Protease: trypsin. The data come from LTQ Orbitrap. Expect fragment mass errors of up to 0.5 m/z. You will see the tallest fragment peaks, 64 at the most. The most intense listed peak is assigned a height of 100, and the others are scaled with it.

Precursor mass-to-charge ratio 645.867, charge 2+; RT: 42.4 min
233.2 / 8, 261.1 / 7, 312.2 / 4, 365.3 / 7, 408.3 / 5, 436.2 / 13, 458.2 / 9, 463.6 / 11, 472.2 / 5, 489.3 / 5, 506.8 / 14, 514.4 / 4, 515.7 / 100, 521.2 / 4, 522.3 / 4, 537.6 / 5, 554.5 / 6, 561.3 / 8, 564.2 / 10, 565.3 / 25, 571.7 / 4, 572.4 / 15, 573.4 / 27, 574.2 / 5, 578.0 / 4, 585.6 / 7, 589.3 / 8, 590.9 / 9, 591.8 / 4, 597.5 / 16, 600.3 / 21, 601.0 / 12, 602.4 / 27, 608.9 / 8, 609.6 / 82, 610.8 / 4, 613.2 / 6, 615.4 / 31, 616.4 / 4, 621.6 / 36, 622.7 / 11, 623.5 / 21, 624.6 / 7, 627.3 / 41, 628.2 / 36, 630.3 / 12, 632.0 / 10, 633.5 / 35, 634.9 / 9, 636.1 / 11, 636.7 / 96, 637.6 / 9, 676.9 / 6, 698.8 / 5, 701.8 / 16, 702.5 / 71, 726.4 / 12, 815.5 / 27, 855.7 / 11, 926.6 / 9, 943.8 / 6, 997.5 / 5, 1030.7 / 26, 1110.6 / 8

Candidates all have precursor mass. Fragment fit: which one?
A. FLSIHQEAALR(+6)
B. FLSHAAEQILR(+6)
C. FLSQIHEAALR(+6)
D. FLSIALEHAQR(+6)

Answer: C, FLSQIHEAALR(+6).

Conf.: 99%
Fragment ions: 515.7 = y9^2+, 636.7 = parent-18^2+, 702.5 = y6, 815.5 = y7, 1030.7 = y9, 565.3 = y5, 572.4 = b5-17 or y10^2+, 436.2 = y4, 726.4 = b6, 855.7 = b7, 458.2 = b4-18, 926.6 = b8, 589.3 = b5, 1110.6 = b10, 233.2 = a2, 365.3 = y3, 261.1 = b2, 408.3 = y7^2+, 997.5 = b9